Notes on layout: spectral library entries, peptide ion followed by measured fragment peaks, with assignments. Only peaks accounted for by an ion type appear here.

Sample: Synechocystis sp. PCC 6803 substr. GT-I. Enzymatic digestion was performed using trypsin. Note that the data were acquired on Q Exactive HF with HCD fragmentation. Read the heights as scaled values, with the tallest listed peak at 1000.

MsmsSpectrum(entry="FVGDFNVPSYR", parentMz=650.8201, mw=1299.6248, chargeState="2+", peakList={120.081: (882, "imm F"), 136.076: (307, "imm Y"), 175.119: (130, "y1"), 219.149: (1000, "a2"), 247.144: (280, "b2"), 505.241: (144, "y4-NH3"), 522.268: (624, "y4"), 621.338: (59, "y5"), 735.380: (261, "y6"), 882.447: (318, "y7"), 1054.496: (942, "y9"), 1153.562: (53, "y10")})
How sure: 0.99